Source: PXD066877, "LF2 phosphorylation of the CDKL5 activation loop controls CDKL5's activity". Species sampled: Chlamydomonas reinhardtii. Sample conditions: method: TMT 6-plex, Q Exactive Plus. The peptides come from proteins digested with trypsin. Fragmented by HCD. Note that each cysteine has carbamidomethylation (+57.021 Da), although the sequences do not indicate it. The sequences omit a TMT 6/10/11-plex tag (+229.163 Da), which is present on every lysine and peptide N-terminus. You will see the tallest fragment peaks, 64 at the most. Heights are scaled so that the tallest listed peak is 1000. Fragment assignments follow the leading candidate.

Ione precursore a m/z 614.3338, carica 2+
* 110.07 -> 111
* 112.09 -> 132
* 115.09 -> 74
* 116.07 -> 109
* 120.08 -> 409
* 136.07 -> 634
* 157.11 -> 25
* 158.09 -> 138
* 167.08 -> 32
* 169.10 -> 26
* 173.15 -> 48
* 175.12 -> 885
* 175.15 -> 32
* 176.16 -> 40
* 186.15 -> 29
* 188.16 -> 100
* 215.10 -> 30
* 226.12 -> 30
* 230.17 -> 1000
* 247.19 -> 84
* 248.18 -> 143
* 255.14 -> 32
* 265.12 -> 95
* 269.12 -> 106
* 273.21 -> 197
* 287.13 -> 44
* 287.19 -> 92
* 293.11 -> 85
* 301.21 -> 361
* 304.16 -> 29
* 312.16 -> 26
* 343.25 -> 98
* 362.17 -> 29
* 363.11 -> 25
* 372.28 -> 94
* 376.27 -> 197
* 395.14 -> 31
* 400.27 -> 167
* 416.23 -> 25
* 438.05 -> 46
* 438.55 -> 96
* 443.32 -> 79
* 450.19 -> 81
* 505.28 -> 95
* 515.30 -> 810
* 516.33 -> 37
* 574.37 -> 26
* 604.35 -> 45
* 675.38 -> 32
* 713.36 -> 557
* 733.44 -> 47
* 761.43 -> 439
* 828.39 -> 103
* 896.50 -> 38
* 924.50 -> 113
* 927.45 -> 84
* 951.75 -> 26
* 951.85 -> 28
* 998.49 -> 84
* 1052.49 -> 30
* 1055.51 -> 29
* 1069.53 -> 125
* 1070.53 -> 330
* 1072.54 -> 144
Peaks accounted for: 175.12 (y1 +R), 304.16 (y2 +E), 713.36 (y5 +VFY), 828.39 (y6 +D), 927.45 (y7 +V), 301.21 (b1 +A), 400.27 (b2 +V), 515.30 (b3 +D), 761.43 (b5 +VF), 924.50 (b6 +Y), 157.11 (y1-H2O), 158.09 (y1-NH3), 287.13 (y2-NH3), 450.19 (y3-NH3), 273.21 (a1), 372.28 (a2), 733.44 (a5), 896.50 (a6), 215.10 (internal-VD), 265.12 (internal-YE-CO), 293.11 (internal-YE), 362.17 (internal-DVF), 112.09 (imm(R-NH3)), 120.08 (imm(F)), 136.07 (imm(Y)), 230.17 (whole tag)
Rank 1: AVDVFYER (0.99)
Calculated mass: 1226.6498 Da
Mass error: +2.6 ppm
Cleavages seen: 6 of 7
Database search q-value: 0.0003
Precursor neutral mass: 1226.653 Da